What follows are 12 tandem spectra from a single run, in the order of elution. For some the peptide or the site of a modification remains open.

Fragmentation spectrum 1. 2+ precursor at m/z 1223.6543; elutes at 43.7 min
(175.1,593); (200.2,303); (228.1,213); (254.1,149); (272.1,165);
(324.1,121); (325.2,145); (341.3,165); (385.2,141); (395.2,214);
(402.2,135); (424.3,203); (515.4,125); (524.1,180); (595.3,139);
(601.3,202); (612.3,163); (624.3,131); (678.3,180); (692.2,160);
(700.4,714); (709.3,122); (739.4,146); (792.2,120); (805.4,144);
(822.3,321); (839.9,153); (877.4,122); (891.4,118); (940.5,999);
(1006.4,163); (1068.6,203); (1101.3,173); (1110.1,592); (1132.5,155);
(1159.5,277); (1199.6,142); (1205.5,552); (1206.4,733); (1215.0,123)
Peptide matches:
#1 NIPVGSTVHNVEMKPGK[Carbamidomethyl]GGQLAR, less likely, 35%
#2 other, more likely than not, 65%
Identified fragments: 175.1 y1; 601.3 y6; 940.5 y9; 1068.6 y10; 1199.6 y11; 839.9 y15(2+); 1110.1 y21(2+); 228.1 b2; 325.2 b3; 424.3 b4; 624.3 b12(2+); 341.3 y3-H2O; 200.2 a2; 877.4 a9; 1101.3 b21(2+) or y21-H2O(2+)

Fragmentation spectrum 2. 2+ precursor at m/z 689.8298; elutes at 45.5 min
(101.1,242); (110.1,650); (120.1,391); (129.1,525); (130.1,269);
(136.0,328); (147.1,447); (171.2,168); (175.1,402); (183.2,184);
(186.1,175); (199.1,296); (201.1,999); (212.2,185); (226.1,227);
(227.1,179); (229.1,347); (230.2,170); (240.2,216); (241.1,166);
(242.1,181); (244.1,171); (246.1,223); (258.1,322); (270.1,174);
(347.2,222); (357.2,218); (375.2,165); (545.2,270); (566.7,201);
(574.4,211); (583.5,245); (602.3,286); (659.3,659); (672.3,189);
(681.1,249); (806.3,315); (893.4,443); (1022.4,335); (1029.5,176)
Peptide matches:
#1 DLQESFGGPTGE[Methyl]K, more likely than not, 80%
#2 other, less likely, 20%
Identified fragments: 147.1 y1; 347.2 y3; 545.2 y5; 602.3 y6; 659.3 y7; 806.3 y8; 893.4 y9; 1022.4 y10; 229.1 b2; 357.2 b3; 129.1 y1-H2O; 566.7 y11-H2O(2+); 201.1 a2; 681.1 p-H2O(2+); 120.1 imm(F)

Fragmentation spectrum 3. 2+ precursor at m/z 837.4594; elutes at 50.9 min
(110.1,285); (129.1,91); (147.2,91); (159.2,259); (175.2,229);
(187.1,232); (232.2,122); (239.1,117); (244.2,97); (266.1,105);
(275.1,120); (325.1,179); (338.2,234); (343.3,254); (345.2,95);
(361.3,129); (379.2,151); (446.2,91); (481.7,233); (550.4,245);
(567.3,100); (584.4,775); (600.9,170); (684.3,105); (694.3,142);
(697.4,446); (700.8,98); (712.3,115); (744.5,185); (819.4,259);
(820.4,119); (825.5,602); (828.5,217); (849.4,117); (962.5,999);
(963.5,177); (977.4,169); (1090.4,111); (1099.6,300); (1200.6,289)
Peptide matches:
#1 SVSSITHHQLPAALGR, almost certain, 99%
Matched intensity: 80% | Protein's organism: Salmonella phage
Identified fragments: 175.2 y1; 232.2 y2; 345.2 y3; 584.4 y6; 697.4 y7; 825.5 y8; 962.5 y9; 1099.6 y10; 550.4 y10(2+); 1200.6 y11; 600.9 y11(2+); 700.8 y13(2+); 744.5 y14(2+); 187.1 b2; 361.3 b4; 712.3 b7; 849.4 b8; 977.4 b9; 1090.4 b10; 567.3 y6-NH3; 343.3 b4-H2O; 694.3 b7-H2O; 159.2 a2; 446.2 a5; 684.3 a7; 828.5 p-H2O(2+); 110.1 imm(H); 963.5 y9 M+1

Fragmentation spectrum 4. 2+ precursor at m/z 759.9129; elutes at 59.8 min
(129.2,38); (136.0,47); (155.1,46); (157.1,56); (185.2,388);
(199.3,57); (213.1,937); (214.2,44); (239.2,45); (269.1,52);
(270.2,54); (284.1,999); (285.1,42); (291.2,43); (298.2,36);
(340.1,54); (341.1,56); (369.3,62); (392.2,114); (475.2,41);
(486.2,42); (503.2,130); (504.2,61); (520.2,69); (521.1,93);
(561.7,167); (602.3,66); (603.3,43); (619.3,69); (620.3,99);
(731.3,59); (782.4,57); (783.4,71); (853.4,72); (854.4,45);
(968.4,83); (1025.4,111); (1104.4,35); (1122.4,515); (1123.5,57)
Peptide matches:
#1 VLALPGN[Deamidated]AYVQTGSK, more likely than not, 70%
#2 VLALPGNAYVQ[Deamidated]TGSK, less likely, 25%
Same sequence; the site is what is uncertain.
Protein's organism: Salmonella phage
Identified fragments under the best match: 291.2 y3; 392.2 y4; 520.2 y5; 619.3 y6; 782.4 y7; 853.4 y8; 968.4 y9; 1025.4 y10; 1122.4 y11; 561.7 y11(2+); 213.1 b2; 284.1 b3; 503.2 y5-NH3; 602.3 y6-NH3; 1104.4 y11-H2O; 185.2 a2; 369.3 a4; 136.0 imm(Y); 854.4 y8 M+1; 1123.5 y11 M+1

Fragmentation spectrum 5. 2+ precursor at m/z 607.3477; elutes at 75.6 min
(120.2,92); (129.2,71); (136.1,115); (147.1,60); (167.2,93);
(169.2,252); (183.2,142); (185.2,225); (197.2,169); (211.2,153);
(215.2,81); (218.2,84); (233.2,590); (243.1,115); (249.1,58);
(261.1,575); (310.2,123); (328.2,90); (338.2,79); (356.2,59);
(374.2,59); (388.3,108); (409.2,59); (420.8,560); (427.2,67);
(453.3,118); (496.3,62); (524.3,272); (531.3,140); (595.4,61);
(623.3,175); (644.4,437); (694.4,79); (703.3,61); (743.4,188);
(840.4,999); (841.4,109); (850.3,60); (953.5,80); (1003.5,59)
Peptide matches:
#1 EMLPVLE[Methyl]AVAK, highly likely, 90%
Matched intensity: 62%
Identified fragments: 147.1 y1; 218.2 y2; 388.3 y4; 531.3 y5; 644.4 y6; 743.4 y7; 840.4 y8; 420.8 y8(2+); 953.5 y9; 261.1 b2; 374.2 b3; 129.2 y1-H2O; 243.1 b2-H2O; 356.2 b3-H2O; 453.3 b4-H2O; 233.2 a2; 841.4 y8 M+1

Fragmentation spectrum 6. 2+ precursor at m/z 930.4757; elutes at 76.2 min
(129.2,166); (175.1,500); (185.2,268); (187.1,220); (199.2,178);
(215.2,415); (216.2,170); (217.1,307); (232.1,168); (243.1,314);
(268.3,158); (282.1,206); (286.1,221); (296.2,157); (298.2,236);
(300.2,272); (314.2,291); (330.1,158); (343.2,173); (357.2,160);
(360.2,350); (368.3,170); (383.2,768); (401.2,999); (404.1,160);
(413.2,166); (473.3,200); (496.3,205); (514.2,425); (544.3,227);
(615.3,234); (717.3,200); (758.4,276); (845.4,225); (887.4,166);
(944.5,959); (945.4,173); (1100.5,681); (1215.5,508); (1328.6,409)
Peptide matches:
#1 DTTTIIDGVGEE[Methyl]AAIQGR, highly likely, 85%
#2 DTTTIIDGVGE[Methyl]EAAIQGR, less likely, 5%
Same sequence; the site is what is uncertain.
Matched intensity: 59%
Identified fragments under the best match: 175.1 y1; 232.1 y2; 360.2 y3; 473.3 y4; 544.3 y5; 615.3 y6; 758.4 y7; 887.4 y8; 944.5 y9; 1100.5 y11; 1215.5 y12; 1328.6 y13; 217.1 b2; 343.2 y3-NH3; 199.2 b2-H2O; 300.2 b3-H2O; 401.2 b4-H2O; 514.2 b5-H2O; 945.4 y9 M+1

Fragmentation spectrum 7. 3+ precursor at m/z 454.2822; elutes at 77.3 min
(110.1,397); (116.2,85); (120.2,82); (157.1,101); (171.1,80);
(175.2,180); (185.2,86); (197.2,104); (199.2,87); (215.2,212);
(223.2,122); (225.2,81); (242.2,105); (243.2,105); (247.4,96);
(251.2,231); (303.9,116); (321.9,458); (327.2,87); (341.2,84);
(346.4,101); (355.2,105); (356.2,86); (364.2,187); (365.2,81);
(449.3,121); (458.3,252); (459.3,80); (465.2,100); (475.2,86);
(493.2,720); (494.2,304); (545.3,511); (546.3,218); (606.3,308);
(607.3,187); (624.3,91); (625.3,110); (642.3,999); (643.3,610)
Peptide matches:
#1 [Acetyl]-TVLHLIPSGILR, highly likely, 85%
#2 other, less likely, 15%
Matched intensity: 62%
Identified fragments: 175.2 y1; 458.3 y4; 545.3 y5; 642.3 y6; 321.9 y6(2+); 493.2 b4; 247.4 b4(2+); 606.3 b5; 303.9 b5(2+); 157.1 y1-H2O; 625.3 y6-NH3; 475.2 b4-H2O; 465.2 a4; 110.1 imm(H); 459.3 y4 M+1; 494.2 b4 M+1; 546.3 y5 M+1

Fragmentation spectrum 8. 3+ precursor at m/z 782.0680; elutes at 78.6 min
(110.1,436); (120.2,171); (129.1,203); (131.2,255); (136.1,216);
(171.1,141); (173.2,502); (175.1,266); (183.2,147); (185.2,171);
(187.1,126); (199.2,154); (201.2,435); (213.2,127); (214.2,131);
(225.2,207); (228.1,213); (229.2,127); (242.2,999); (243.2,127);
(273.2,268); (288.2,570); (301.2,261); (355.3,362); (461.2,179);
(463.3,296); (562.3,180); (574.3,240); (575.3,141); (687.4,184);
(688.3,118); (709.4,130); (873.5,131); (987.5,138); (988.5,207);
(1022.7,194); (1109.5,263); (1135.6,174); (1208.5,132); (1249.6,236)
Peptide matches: none found

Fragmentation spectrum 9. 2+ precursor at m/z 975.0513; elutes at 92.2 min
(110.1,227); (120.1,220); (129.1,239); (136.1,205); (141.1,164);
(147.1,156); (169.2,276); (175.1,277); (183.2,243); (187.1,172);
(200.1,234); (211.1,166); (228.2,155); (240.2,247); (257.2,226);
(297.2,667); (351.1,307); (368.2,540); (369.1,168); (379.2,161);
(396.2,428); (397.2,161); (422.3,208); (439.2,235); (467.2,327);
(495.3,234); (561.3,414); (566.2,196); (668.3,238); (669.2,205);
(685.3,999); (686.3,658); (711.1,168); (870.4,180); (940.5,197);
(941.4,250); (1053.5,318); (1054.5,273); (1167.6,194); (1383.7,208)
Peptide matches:
#1 APAQVVSEIIAALPPSTQ[Deamidated]R, about even, 55%
#2 APAQVVSEIIAALPPSTQR picked at isotope +1, less likely, 35%
Deamidation and a 13C precursor both add about 1 Da.
Identified fragments under the best match: 175.1 y1; 870.4 y8; 941.4 y9; 1054.5 y10; 1167.6 y11; 1383.7 y13; 169.2 b2; 240.2 b3; 368.2 b4; 467.2 b5; 566.2 b6; 668.3 y6-H2O; 351.1 b4-NH3; 141.1 a2; 439.2 a5; 369.1 b4 M+1

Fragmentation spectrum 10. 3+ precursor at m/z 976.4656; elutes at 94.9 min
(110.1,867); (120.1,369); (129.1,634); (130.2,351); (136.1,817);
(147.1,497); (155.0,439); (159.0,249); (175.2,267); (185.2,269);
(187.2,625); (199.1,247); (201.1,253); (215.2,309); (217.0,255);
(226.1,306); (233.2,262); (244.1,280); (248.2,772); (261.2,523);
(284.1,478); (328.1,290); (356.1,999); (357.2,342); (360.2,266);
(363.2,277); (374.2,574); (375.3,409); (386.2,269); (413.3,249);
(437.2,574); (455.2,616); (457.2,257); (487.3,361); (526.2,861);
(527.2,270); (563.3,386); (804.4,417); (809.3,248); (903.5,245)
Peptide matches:
#1 HW[Dioxidation]VAPWYSESDYEVDKVIQSLDTK, about even, 40%
#2 other, about even, 60%
Identified fragments: 147.1 y1; 248.2 y2; 363.2 y3; 563.3 y5; 804.4 y7; 903.5 y8; 356.1 b2; 455.2 b3; 526.2 b4; 809.3 b6; 129.1 y1-H2O; 437.2 b3-H2O; 328.1 a2; 110.1 imm(H); 136.1 imm(Y); 159.0 imm(W); 357.2 b2 M+1; 527.2 b4 M+1

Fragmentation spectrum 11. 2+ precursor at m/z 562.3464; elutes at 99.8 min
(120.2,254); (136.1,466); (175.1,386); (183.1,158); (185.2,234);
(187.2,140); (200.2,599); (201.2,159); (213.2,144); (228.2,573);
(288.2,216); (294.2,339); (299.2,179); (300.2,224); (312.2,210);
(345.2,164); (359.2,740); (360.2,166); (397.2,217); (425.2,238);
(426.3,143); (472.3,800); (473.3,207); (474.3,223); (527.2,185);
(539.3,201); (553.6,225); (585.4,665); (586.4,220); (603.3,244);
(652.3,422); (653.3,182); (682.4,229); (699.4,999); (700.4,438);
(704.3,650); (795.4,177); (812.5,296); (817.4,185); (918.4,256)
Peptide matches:
#1 [Glu->pyro-Glu]-ETVLNLLALR, more likely than not, 75%
#2 other, less likely, 25%
Identified fragments: 175.1 y1; 288.2 y2; 359.2 y3; 472.3 y4; 585.4 y5; 699.4 y6; 812.5 y7; 213.2 b2; 312.2 b3; 425.2 b4; 539.3 b5; 652.3 b6; 682.4 y6-NH3; 294.2 b3-H2O; 185.2 a2; 397.2 a4; 553.6 p-H2O(2+); 360.2 y3 M+1; 473.3 y4 M+1; 586.4 y5 M+1; 653.3 b6 M+1; 700.4 y6 M+1

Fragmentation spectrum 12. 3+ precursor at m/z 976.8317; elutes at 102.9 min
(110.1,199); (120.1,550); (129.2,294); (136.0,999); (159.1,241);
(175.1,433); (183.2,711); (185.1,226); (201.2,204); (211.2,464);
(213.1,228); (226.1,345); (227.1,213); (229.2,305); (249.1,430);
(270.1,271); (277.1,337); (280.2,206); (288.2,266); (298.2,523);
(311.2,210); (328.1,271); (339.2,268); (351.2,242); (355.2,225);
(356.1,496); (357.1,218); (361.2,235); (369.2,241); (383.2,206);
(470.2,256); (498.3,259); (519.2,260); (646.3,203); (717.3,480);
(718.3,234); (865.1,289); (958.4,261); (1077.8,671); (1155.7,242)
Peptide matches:
#1 FEPLSAEPGALSPLMDKGEQLAWVWR picked at isotope +1, highly likely, 90%
Matched intensity: 37%
Identified fragments: 175.1 y1; 361.2 y2; 646.3 y4; 717.3 y5; 958.4 y7; 865.1 y14(2+); 1077.8 y19(2+); 277.1 b2; 356.1 b3-H2O; 249.1 a2; 120.1 imm(F); 159.1 imm(W); 718.3 y5 M+1

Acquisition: The biological source of the sample is Salmonella phage SPN3US. The digesting enzyme was trypsin. Source instrument: Orbitrap Fusion Lumos. Expect fragment mass errors of up to 0.5 m/z.